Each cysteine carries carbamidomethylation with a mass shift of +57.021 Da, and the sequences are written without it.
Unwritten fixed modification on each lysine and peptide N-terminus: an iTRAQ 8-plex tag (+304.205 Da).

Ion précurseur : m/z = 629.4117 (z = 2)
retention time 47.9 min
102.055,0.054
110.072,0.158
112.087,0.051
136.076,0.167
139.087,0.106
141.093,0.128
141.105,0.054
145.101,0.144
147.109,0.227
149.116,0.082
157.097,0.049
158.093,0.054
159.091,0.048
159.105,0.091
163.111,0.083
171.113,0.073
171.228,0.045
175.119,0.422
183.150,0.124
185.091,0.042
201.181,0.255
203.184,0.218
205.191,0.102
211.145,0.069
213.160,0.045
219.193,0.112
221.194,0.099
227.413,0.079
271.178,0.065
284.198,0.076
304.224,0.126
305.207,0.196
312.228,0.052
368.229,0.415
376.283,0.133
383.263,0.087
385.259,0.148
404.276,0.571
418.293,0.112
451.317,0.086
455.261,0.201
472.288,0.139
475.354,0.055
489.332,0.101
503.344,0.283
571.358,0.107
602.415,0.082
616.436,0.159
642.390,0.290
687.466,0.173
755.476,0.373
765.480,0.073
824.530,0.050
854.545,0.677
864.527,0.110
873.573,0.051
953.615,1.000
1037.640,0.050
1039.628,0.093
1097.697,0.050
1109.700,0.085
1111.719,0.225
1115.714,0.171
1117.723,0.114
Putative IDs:
1) VVLAVSPLR 0.99
Modifications: only the fixed ones
Molecular formula: C51[13C]7H104N15[15N]O14
Calculated monoisotopic mass: 1256.8123 Da
Explained intensity: 50%
Backbone bonds with an ion: 7 of 8
Neutral mass: 1256.809 Da
Order not shown by the fragments: P7-L8
Assigned peaks: y1 175.12; y3 385.26; y4 472.29; y5 571.36; y6 642.39; y7 755.48; y8 854.55; b1 404.28; b2 503.34; b3 616.44; b4 687.47; b6 873.57; y1-NH3 158.09; y2-NH3 271.18; y3-NH3 368.23; y4-NH3 455.26; a1 376.28; a2 475.35; internal-SP-CO 157.10; internal-AV 171.11; internal-PL-CO 183.15; internal-SP 185.09; internal-PL 211.15; internal-VL 213.16; internal-VLA 284.20; internal-VLAV 383.26; R-NH3 immonium 112.09

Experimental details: The sample is from Capra hircus. The proteins were cleaved with trypsin. Acquisition instrument: Q Exactive HF.